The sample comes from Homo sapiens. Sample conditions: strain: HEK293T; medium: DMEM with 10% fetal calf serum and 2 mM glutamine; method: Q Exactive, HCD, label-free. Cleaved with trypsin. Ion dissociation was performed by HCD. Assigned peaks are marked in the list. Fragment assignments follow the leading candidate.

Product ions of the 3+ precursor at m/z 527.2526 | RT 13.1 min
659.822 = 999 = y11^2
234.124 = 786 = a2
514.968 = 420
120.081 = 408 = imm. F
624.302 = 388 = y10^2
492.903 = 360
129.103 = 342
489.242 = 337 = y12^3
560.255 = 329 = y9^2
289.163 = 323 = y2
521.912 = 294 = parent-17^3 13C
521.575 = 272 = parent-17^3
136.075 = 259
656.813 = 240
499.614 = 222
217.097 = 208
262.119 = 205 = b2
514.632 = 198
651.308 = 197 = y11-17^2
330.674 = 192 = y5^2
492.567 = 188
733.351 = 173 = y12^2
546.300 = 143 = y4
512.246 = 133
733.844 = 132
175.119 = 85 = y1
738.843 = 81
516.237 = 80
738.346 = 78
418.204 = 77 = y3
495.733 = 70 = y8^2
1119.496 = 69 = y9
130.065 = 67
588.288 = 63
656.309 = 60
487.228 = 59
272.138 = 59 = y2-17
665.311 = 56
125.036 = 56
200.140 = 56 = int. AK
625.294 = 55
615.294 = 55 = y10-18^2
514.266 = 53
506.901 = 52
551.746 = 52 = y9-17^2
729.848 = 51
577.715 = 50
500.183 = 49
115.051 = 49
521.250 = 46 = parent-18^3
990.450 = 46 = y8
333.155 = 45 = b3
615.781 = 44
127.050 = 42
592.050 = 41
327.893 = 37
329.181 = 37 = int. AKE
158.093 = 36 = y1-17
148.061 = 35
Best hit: NFAKENSENKENR, probability 99%
PTMs: none | Theoretical neutral mass: 1578.7386 Da | Share of listed intensity explained: 60% | Cleavages seen: 10 of 12 | Protein: Ubiquitin-associated protein 2 (UBAP2, Q5T6F2) | Measured neutral mass: 1578.736 Da | Residues whose order the peaks leave open: N6-E8